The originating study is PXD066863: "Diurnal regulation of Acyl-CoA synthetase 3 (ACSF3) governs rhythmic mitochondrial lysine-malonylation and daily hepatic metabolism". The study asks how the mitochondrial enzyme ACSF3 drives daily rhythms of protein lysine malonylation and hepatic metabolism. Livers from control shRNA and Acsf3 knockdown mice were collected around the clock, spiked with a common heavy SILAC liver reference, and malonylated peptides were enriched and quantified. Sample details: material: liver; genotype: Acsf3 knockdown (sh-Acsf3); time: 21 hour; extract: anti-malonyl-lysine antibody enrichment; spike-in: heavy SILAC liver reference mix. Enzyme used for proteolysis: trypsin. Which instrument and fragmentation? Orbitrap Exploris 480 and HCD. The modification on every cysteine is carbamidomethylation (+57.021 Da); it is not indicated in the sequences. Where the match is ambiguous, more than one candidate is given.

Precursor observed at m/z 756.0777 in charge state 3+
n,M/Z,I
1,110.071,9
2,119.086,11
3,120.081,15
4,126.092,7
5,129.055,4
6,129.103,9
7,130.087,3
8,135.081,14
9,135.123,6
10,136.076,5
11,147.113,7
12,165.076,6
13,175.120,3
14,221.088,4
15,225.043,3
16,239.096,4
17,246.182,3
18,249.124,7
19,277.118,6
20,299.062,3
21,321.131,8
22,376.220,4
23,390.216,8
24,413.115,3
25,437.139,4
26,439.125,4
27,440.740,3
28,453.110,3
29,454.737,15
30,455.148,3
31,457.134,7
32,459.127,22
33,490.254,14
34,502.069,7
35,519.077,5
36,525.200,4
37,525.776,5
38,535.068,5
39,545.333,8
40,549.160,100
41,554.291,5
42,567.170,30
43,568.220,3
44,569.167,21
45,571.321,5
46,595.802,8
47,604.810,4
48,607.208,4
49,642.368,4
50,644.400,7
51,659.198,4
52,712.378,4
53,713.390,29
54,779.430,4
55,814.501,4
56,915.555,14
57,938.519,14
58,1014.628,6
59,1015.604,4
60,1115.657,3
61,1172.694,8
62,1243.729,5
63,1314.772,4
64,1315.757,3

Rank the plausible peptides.
KPM(+15.99)VLGHEAAGTVTK(+86.00)VGELVK, high

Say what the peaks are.
454.737 b(8)++
490.254 b(9)++
938.519 y(18)-H2O++
129.103 y(1)-H2O+
110.071 imm(H)
390.216 b(7)++
595.802 b(12)-H2O++
545.333 y(5)+
644.400 y(6)+
147.113 y(1)+
571.321 y(10)-H2O++
525.776 b(10)++
554.291 b(11)++
642.368 b(6)+
604.810 b(12)++
779.430 b(7)+
130.087 y(1)-NH3+
246.182 y(2)+